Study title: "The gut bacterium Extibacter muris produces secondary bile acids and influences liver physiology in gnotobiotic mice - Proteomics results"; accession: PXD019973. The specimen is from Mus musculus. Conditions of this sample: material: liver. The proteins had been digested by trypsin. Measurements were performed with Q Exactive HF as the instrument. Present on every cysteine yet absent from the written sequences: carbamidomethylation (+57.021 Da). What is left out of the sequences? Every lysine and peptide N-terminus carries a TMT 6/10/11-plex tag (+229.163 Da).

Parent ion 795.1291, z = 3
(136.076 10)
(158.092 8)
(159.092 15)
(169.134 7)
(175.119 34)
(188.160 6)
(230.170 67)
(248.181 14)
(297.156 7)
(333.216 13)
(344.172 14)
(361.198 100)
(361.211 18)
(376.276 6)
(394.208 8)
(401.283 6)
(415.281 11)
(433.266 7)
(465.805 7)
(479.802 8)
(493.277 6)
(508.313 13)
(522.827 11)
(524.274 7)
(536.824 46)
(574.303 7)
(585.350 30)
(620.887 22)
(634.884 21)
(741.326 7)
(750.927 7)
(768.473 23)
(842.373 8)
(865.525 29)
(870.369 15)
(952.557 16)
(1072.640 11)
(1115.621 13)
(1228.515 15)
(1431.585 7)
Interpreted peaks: 175.119 [y1+ +R], 768.473 [y7+], 865.525 [y8+ +P], 433.266 [y8++], 952.557 [y9+ +S], 1115.621 [y10+ +Y], 415.281 [b3++ +KLE], 479.802 [b4++ +E], 508.313 [b5++ +G], 1072.640 [b6+ +G], 536.824 [b6++], 585.350 [b7++ +P], 634.884 [b8++ +V], 158.092 [y1-NH3+], 750.927 [b10-H2O++], 297.156 [internal PAQ], 394.208 [internal PPAQ], 493.277 [internal PPAQV], 136.076 [immonium Y], 230.170 [cleaved tag]
Possible sequences:
1) KLEEGGPVYSPPAQVVVR, 99%
PTMs: only the fixed ones | Molecular formula: C103[13C]8H181N25[15N]2O30 | Calculated mass: 2382.3677 Da | Intensity explained: 55% | Cleavages seen: 10 of 17 | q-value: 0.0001 | Protein match: Mitochondrial proton/calcium exchanger protein (Letm1, Q9Z2I0) | Protein positions: 132-149 | Protein's organism: Mus musculus | Neutral mass: 2382.365 Da | Stretches of unproven order: K1-E3, P12-V17